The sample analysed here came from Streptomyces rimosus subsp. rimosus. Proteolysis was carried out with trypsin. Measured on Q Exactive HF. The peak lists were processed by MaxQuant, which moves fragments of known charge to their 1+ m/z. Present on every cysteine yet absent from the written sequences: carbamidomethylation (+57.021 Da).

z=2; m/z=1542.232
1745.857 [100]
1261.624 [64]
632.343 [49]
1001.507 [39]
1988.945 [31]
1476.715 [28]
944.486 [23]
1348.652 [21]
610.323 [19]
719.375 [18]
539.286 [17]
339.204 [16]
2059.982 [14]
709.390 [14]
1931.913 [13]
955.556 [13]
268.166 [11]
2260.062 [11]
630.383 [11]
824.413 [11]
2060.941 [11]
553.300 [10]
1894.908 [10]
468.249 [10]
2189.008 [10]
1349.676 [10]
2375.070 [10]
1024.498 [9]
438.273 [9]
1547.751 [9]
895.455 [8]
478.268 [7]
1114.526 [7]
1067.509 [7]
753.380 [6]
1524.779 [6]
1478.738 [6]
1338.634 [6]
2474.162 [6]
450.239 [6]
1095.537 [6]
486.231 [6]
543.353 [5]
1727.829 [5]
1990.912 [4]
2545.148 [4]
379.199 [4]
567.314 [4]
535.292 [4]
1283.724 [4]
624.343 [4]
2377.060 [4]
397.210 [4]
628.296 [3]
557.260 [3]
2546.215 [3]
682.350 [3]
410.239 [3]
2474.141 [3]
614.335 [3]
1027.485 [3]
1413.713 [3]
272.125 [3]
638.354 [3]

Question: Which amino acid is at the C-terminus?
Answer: Lysine [K].

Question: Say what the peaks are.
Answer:
478.268: y(4)
535.292: y(5) +G
632.343: y(6) +P
719.375: y(7) +S
944.486: y(9) +PQ
1001.507: y(10) +G
1261.624: y(12) +PY
1348.652: y(13) +S
1476.715: y(15) +GA
1547.751: y(16) +A
1745.857: y(18) +PT
1931.913: y(20) +GE
1988.945: y(21) +G
2059.982: y(22) +A
2189.008: y(23) +E
2260.062: y(24) +A
2375.070: y(25) +D
2474.141: y(26) +V
272.125: b(3) +AAE
468.249: b(5) +PV
539.286: b(6) +A
610.323: b(7) +A
709.390: b(8) +V
824.413: b(9) +D
895.455: b(10) +A
1024.498: b(11) +E
1095.537: b(12) +A
1338.634: b(15) +GGE
1727.829: y(18)-H2O
450.239: b(5)-H2O
268.166: internal-PVA
339.204: internal-PVAA
397.210: internal-AEPV
438.273: internal-PVAAV
553.300: internal-PVAAVD

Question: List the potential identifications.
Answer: AAEPVAAVDAEAGGEPTAGASPYGPQSPGPYAK
Est. probability: 0.99